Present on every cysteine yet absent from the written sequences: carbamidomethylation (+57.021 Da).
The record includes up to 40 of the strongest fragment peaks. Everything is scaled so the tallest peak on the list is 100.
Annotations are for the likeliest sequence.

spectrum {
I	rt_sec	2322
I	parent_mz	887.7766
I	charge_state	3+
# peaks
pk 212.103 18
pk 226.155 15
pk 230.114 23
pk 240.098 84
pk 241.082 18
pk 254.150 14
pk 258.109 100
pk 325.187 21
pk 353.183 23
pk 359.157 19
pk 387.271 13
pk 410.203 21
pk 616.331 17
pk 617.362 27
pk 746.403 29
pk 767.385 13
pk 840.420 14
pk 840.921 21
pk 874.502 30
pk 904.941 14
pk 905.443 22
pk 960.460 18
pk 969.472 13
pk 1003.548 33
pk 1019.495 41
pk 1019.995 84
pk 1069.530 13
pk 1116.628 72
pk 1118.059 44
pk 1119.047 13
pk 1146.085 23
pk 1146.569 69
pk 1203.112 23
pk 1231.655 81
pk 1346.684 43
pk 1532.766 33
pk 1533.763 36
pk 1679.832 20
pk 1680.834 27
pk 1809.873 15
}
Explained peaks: 230.11 -> a(2); 240.10 -> b(2)-H2O; 241.08 -> b(2)-NH3; 254.15 -> int. GPV; 258.11 -> b(2); 353.18 -> b(3)-H2O; 359.16 -> int. TQE; 387.27 -> y(3); 410.20 -> b(4)-H2O; 616.33 -> y(10) 2+; 617.36 -> y(5); 746.40 -> y(6); 840.42 -> y(13) 2+; 840.92 -> y(13) 2+ isotope; 874.50 -> y(7); 904.94 -> y(14) 2+; 905.44 -> y(14) 2+ isotope; 960.46 -> y(15)-NH3 2+; 1003.55 -> y(8); 1019.50 -> y(16) 2+; 1020.00 -> y(16) 2+ isotope; 1116.63 -> y(9); 1231.66 -> y(10); 1346.68 -> y(11); 1532.77 -> y(12); 1533.76 -> y(12) isotope; 1679.83 -> y(13); 1680.83 -> y(13) isotope
Rank 1: EQIGPVTQEFWDN(+0.98)LEKETEVLR, probability 0.99
Modified residues: deamidation on N13
Molecular formula: C118H181N29O41
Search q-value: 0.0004
Precursor neutral mass: 2660.308 Da

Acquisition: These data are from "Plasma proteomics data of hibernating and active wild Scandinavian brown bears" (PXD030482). The sample analysed here came from Ursus arctos arctos. Experimental condition: material: blood plasma (EDTA); extract: 50K MWCO filter permeate. Digested with trypsin. Spectra were recorded on Q Exactive HF using HCD fragmentation.